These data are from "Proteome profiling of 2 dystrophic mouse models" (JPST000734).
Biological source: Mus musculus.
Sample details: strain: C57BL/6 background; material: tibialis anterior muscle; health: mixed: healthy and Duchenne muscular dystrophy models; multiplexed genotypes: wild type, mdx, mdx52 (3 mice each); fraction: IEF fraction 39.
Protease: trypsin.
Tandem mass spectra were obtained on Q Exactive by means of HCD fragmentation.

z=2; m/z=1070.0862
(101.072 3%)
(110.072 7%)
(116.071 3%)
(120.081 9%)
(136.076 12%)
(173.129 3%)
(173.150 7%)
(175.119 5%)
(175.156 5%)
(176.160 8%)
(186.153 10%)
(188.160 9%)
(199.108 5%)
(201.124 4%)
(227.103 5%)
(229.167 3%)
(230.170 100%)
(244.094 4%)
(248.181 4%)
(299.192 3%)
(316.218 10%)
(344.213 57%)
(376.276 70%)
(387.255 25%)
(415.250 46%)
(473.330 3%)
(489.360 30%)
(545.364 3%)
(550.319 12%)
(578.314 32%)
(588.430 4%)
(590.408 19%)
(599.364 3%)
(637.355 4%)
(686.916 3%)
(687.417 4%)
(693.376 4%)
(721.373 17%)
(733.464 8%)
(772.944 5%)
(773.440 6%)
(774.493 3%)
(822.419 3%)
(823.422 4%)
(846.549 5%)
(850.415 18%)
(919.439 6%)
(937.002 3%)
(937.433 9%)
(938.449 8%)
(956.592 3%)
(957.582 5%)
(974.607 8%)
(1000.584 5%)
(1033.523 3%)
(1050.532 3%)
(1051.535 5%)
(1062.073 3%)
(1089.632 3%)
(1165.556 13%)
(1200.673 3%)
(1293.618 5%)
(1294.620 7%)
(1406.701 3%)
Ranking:
1. (tmt)-NAYE(me)ESLDQLE(me)TLK(tmt)	90%
PTMs: a TMT 6/10/11-plex tag on the N-terminus, methylation on E4, methylation on E11 and a TMT 6/10/11-plex tag on K14 | Theoretical neutral mass: 2138.1513 Da | Mass error: +3.1 ppm | Explained intensity: 77% | Backbone bonds with an ion: 12 of 13 | Measured neutral mass: 2138.158 Da
Annotated peaks: 376.28 (y1); 489.36 (y2); 590.41 (y3); 733.46 (y4); 846.55 (y5); 974.61 (y6); 1089.63 (y7); 344.21 (b1); 415.25 (b2); 578.31 (b3); 721.37 (b4); 850.42 (b5); 1050.53 (b7); 1165.56 (b8); 1293.62 (b9); 1406.70 (b10); 956.59 (y6-H2O); 957.58 (y6-NH3); 919.44 (b6-H2O); 316.22 (a1); 387.26 (a2); 550.32 (a3); 693.38 (a4); 822.42 (a5); 173.13 (SL-CO internal); 201.12 (SL internal); 244.09 (DQ internal); 101.07 (immonium Q); 136.08 (immonium Y); 230.17 (whole tag); 1294.62 (b9 isotope)